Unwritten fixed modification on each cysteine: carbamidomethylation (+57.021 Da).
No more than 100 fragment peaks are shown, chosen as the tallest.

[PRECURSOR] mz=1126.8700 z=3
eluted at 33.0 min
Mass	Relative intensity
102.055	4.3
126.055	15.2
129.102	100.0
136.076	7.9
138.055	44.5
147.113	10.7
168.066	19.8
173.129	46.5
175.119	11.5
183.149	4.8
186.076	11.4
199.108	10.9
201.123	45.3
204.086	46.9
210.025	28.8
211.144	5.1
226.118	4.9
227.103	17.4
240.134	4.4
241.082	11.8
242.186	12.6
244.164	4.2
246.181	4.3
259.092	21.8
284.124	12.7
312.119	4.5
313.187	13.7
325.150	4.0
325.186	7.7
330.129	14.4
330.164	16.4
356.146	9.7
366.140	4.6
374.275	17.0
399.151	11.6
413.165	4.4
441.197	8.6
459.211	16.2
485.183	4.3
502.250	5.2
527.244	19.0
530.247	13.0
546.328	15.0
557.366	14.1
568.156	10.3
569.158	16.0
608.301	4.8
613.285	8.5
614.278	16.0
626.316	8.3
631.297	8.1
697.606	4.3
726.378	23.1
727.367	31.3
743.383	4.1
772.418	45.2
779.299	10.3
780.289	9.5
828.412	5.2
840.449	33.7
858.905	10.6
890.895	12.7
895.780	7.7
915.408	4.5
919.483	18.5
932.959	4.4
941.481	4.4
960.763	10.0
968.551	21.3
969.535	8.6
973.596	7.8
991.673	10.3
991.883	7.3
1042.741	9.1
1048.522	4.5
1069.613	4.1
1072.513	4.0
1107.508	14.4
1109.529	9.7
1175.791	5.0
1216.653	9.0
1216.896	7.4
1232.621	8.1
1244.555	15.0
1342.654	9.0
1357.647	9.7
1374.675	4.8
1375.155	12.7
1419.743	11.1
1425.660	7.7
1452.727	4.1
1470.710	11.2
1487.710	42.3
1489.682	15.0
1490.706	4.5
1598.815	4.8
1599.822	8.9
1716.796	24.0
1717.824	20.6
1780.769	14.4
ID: SLEEATPSKEGDILKPEEETM(ox)EFPEGDKVK (0.90)
Modifications: oxidation on M21
Monoisotopic mass: 3377.6072 Da
Matched intensity: 49%
Protein match: Thioredoxin domain-containing protein 2 (TXNDC2, Q86VQ3)
Residues: 422-451
Organism: Homo sapiens
Precursor neutral mass: 3377.588 Da
Fragment annotation:
y1-H2O: 129.10
a2: 173.13
b2: 201.12
y7: 772.42
b14-NH3^2: 727.37
y15-CH4SO: 1716.80
internal PEGDK: 527.24
y8: 919.48
y3: 374.28
b3: 330.16
b4: 459.21
b12-NH3^2: 614.28
b12: 1244.56
y5: 546.33
y15: 1780.77
internal EEA: 330.13
internal PSK: 313.19
b5: 530.25
y15^2: 890.90
internal PEG: 284.12
internal PEGD: 399.15
b14: 1470.71
y1: 147.11
y15-CH4SO^2: 858.91
internal PEE: 356.15
b13: 1357.65
b15 13C: 1599.82
b4-H2O: 441.20
b6-H2O: 613.29
internal PEGDKV: 626.32
y11-CH4SO: 1232.62
b6: 631.30
y12: 1425.66
a5: 502.25
b15: 1598.82
y24^2: 1374.68
internal EEA-H2O: 312.12
y13-CH4SO: 1490.71
y9: 1048.52
y2: 246.18
imm. E: 102.06
b14-H2O: 1452.73
b10: 1072.51

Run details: Species: Homo sapiens. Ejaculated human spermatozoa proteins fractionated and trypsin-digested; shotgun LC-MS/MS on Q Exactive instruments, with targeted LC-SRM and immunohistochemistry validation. Sample conditions: material: ejaculated spermatozoa. The protein sample was treated with trypsin for digestion. Note that fragmentation was by HCD.